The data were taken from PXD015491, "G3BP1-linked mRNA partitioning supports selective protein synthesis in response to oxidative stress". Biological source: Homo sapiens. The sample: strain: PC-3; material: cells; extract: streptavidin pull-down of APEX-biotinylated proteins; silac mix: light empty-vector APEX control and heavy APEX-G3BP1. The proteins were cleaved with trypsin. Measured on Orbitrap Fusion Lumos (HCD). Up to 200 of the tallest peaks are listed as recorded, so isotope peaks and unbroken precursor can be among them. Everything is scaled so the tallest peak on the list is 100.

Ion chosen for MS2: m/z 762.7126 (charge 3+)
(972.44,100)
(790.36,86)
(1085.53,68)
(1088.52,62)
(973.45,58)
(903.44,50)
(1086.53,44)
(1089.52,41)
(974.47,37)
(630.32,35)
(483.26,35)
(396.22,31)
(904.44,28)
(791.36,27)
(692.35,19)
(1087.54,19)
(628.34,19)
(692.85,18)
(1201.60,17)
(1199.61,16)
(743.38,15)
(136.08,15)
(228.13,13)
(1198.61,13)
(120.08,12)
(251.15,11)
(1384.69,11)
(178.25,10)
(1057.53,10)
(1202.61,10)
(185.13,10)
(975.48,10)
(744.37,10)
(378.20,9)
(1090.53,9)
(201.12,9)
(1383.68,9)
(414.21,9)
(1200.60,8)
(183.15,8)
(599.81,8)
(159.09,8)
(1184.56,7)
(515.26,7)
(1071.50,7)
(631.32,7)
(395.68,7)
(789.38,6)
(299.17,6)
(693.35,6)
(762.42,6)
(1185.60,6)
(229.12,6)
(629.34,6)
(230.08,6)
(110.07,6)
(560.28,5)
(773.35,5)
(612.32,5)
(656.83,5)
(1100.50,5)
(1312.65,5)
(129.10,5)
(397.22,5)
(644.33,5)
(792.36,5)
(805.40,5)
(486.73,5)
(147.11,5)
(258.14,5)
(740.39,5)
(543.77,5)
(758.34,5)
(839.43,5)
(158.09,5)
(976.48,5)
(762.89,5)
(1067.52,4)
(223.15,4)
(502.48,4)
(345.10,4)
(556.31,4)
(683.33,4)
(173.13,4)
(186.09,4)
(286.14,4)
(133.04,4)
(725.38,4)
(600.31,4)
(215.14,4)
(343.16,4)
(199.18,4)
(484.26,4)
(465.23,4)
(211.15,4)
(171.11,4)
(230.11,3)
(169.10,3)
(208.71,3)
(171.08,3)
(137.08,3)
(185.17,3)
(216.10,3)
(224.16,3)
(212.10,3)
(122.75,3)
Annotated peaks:
y1 +R[Label:13C(6)15N(4)]: 185.13
y2 +N: 299.17
y3 +P: 396.22
y4 +S: 483.26
y5 +F: 630.32
y6 +C[Carbamidomethyl]: 790.36
y6^2+: 395.68
y7 +L: 903.44
y8 +A: 974.47
y9 +N: 1088.52
y10 +I: 1201.60
b2 +HL: 251.15
b3 +Y: 414.21
b4 +T: 515.26
b5 +L: 628.34
b6 +D: 743.38
b9 +GGD: 972.44
b9^2+: 486.73
b10 +I: 1085.53
b11 +I: 1198.61
b11^2+: 599.81
b12 +N: 1312.65
b12^2+: 656.83
b13 +A: 1383.68
b13^2+: 692.35
y5-H2O: 612.32
y9-NH3: 1071.50
y10-NH3: 1184.56
b10-H2O: 1067.52
b13-H2O^2+: 683.33
b14-NH3^2+: 740.39
a2: 223.15
a10: 1057.53
internal NA-CO: 158.09
internal NA: 186.09
internal LD-CO: 201.12
internal PN: 212.10
internal TL: 215.14
internal IN: 228.13
internal LD: 229.12
internal DGG: 230.08
internal LDG: 286.14
internal LDGG: 343.16
internal LYT: 378.20
imm. H: 110.07
imm. F: 120.08
imm. C(cam): 133.04
imm. Y: 136.08
imm. Y isotope: 137.08
y4 isotope: 484.26
b5 isotope: 629.34
y5 isotope: 631.32
b13^2+ isotope: 692.85
b13^2+ 2nd isotope: 693.35
y6 isotope: 791.36
y6 2nd isotope: 792.36
y7 isotope: 904.44
b9 isotope: 973.45
y8 isotope: 975.48
y8 2nd isotope: 976.48
b10 isotope: 1086.53
b10 2nd isotope: 1087.54
y9 isotope: 1089.52
y9 2nd isotope: 1090.53
b11 isotope: 1199.61
y10 isotope: 1202.61
b13 isotope: 1384.69
Leading candidate: HLYTLDGGDIINALC[Carbamidomethyl]FSPNR[Label:13C(6)15N(4)], probability 99%
PTMs: carbamidomethylation on C15 and a heavy SILAC label on R20
Formula: C94[13C]6H154N24[15N]4O31S
Cleavages seen: 16 of 19
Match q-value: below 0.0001
Measured neutral mass: 2285.116 Da
Residues whose order the peaks leave open: H1-L2, G7-D9